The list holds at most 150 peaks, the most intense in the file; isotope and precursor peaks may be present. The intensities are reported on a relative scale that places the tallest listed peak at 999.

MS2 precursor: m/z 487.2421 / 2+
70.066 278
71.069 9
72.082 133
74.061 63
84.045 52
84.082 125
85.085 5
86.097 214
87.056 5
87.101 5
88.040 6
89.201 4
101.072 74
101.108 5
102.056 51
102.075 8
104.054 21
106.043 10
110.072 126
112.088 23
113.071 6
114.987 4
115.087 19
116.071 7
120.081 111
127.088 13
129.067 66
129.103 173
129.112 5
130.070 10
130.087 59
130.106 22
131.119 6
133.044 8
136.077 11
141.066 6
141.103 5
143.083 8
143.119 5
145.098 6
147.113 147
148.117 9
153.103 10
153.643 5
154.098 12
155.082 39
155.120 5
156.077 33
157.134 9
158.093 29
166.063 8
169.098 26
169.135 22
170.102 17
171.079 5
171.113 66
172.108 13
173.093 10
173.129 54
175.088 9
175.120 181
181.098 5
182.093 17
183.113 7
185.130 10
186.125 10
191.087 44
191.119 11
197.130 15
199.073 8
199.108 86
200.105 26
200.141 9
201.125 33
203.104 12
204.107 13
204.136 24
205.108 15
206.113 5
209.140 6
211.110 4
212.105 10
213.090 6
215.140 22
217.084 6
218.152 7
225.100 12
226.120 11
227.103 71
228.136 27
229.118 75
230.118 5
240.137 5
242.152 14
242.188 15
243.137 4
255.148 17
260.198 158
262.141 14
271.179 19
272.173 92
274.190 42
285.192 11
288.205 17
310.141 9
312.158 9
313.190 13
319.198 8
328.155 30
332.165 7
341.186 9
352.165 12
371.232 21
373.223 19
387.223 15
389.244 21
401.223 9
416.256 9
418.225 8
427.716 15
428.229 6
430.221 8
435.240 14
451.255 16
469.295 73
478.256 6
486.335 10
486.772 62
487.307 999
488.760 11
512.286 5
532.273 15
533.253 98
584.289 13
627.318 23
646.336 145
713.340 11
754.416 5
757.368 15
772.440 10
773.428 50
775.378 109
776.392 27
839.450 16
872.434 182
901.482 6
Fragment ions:
175.120  y1
272.173  y2
373.223  y3
533.253  y4
646.336  y5
775.378  y6
872.434  y7
199.108  b2
328.155  b3
158.093  y1-NH3
255.148  y2-NH3
757.368  y6-H2O
427.716  y7-H2O^2
181.098  b2-H2O
310.141  b3-H2O
74.061  a1
171.113  a2
70.066  imm. P
84.045  imm. E-H2O
86.097  imm. L/I
102.056  imm. E
112.088  imm. R-NH3
129.112  imm. R
133.044  imm. C(cam)
71.069  imm. P+i
87.101  imm. L/I+i
Top candidate: TPEIC[Carbamidomethyl]TPR
Confidence: 0.99
PTMs: carbamidomethylation on C5
Elemental formula: C40H68N12O14S
Precursor mass error: -0.2 ppm
Matched intensity: 32%
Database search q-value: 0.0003
Taxon: Streptomyces rimosus
Measured neutral mass: 972.470 Da

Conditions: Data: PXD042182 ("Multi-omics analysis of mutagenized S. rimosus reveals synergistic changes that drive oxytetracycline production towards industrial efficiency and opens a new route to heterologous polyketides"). Organism(s): Streptomyces rimosus subsp. rimosus. Conditions of this sample: material: cells. Digestion: trypsin. The data come from Q Exactive HF. Note that fragments of known charge are reported as if singly charged.